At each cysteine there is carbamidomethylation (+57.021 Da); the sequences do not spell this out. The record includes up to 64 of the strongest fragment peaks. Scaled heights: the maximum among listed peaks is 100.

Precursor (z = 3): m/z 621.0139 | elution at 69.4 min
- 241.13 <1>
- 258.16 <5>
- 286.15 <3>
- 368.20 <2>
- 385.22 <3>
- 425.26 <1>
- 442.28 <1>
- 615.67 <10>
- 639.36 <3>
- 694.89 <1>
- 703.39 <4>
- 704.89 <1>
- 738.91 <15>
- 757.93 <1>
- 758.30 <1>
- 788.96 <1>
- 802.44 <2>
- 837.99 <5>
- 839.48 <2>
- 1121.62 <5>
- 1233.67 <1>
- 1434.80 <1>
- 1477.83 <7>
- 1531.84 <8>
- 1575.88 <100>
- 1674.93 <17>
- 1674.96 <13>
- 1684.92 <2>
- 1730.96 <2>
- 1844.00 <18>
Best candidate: WVVAQRPPAEVWPVAR
Chance of being right: 99%
Modified residues: none; Monoisotopic mass: 1860.0159 Da; Precursor mass error: +2.1 ppm; Matched intensity: 68%; Measured neutral mass: 1860.020 Da
Peak assignments:
- 241.13 <1> [unassigned]
- 258.16 <5> [a2]
- 286.15 <3> [b2]
- 368.20 <2> [unassigned]
- 385.22 <3> [b3]
- 425.26 <1> [unassigned]
- 442.28 <1> [y4]
- 615.67 <10> [unassigned]
- 639.36 <3> [y11++]
- 694.89 <1> [unassigned]
- 703.39 <4> [y12++]
- 704.89 <1> [unassigned]
- 738.91 <15> [y13++]
- 757.93 <1> [unassigned]
- 758.30 <1> [unassigned]
- 788.96 <1> [unassigned]
- 802.44 <2> [unassigned]
- 837.99 <5> [y15++]
- 839.48 <2> [unassigned]
- 1121.62 <5> [y10]
- 1233.67 <1> [b11]
- 1434.80 <1> [unassigned]
- 1477.83 <7> [unassigned]
- 1531.84 <8> [unassigned]
- 1575.88 <100> [y14]
- 1674.93 <17> [y15]
- 1674.96 <13> [unassigned]
- 1684.92 <2> [unassigned]
- 1730.96 <2> [unassigned]
- 1844.00 <18> [unassigned]

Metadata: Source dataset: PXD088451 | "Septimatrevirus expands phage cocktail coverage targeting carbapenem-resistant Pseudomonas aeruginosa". Enzyme: trypsin. These spectra were measured on timsTOF HT.